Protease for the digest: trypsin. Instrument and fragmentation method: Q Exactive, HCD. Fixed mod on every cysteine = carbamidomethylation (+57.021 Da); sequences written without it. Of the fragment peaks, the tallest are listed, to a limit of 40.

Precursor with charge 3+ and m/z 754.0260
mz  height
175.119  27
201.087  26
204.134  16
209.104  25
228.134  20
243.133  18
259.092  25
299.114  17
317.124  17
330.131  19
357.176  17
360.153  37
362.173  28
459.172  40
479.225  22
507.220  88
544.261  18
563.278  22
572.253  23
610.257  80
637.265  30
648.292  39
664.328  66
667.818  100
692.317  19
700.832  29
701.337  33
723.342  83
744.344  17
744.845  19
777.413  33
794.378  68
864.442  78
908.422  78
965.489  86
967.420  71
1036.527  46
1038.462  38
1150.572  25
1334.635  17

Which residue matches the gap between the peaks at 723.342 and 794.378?
Observed 71.036, residue mass 71.037, matched to alanine (A).

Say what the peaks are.
563.278 y5
664.328 y6
777.413 y7
864.442 y8
965.489 y9
1036.527 y10
1150.572 y11
209.104 b2
610.257 b6
723.342 b7
362.173 b7++
794.378 b8
908.422 b9
648.292 b12++
1334.635 y12-H2O
667.818 y12-H2O++
228.134 internal-NI
317.124 internal-NW(+15.99)

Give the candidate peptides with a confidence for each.
HADATNIANW(+15.99)NATSITNNSTK (90%)

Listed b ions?
b2, b6, b7, b8, b9 and b12.

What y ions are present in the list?
y5, y6, y7, y8, y9, y10 and y11.